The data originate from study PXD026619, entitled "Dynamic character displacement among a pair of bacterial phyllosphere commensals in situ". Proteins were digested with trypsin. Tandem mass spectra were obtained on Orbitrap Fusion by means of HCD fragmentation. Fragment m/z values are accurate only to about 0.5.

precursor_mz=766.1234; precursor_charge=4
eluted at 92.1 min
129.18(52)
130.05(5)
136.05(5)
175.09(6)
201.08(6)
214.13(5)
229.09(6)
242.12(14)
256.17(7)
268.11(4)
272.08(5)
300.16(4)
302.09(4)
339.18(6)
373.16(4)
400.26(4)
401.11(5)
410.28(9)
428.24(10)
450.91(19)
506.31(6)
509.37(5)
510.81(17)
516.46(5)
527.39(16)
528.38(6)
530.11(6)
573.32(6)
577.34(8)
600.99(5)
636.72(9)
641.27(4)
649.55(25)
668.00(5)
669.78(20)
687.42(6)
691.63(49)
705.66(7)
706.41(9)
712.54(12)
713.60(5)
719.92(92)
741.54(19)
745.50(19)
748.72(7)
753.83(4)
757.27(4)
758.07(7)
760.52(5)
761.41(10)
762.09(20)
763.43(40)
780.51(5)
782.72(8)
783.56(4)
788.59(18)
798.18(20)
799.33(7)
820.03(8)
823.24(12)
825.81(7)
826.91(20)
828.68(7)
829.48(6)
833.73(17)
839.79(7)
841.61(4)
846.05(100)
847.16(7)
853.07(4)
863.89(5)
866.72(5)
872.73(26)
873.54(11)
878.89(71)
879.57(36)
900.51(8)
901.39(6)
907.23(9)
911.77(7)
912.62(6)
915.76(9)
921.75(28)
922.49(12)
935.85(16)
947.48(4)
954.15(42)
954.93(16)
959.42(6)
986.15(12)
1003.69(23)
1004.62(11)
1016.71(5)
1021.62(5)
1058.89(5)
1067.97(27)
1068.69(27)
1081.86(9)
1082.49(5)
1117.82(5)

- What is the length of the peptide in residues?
  Length: 27 residues.

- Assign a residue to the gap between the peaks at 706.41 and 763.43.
  The gap is 57.02, which matches glycine (G), residue mass 57.02.

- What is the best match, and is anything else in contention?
  1. ADLKVGDEVEVYVDRVENMHGEAMLSR - 99%

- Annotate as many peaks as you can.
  {"y22^3": 846.05, "y23^3": 878.89, "y16^2": 954.15, "y7": 763.43, "y24^3": 921.75, "y18^2": 1067.97, "y15^2": 872.73, "y17^2": 1003.69, "y21^3": 826.91, "y8^2": 450.91, "y19^3 or y7-H2O": 745.50, "y20^3": 788.59, "y13^3": 510.81, "b5": 527.39, "y18^3": 712.54, "y14^2 or b22-H2O^3": 823.24, "b4": 428.24, "b4-H2O": 410.28, "b19^2": 1081.86, "y6": 706.41, "y5": 577.34, "y8": 900.51, "y1": 175.09, "y4": 506.31, "b5 iso1": 528.38, "a3": 272.08, "immonium Y": 136.05, "b3": 300.16}

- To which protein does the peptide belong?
  30S ribosomal protein S1 (rpsA, A0A147J5T8, Sphingomonas sanguinis), residues 67 to 93.

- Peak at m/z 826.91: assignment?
  m/z 826.91 = y21^3; the last 21 residues (DEVEVYVDRVENMHGEAMLSR), charge 3+.